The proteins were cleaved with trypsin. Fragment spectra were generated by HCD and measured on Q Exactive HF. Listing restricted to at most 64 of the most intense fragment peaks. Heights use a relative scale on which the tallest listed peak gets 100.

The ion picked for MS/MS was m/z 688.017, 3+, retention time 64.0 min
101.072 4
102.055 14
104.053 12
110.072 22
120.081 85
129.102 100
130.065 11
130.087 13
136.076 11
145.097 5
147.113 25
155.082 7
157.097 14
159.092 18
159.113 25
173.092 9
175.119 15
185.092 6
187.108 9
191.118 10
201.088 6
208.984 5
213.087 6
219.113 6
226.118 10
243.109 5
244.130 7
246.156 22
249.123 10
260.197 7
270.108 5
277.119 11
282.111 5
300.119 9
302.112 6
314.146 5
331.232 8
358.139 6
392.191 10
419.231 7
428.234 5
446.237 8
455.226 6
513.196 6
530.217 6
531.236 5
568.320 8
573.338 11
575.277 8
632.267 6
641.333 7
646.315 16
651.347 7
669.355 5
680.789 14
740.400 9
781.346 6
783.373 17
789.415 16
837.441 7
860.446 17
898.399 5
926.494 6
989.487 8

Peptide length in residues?
Length: 20 residues.

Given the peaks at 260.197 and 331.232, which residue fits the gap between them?
The residue matching the gap of 71.035 is alanine (A), residue mass 71.037.

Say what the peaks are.
  101.072 Q immonium
  102.055 E immonium
  120.081 F immonium
  129.102 y1-H2O
  130.087 y1-NH3
  147.113 y1
  159.113 a2
  187.108 b2
  260.197 y2
  270.108 GPD internal
  314.146 NQA internal
  331.232 y3
  358.139 DNQ internal
  419.231 b9-H2O++
  428.234 b9++
  573.338 y5
  641.333 b7
  646.315 y12-NH3++
  789.415 y7
  837.441 b9-H2O
  860.446 y8
  926.494 b10
  989.487 y9

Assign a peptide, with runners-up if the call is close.
SVKGPDGLTAFEATDNQAIK
How sure: 0.99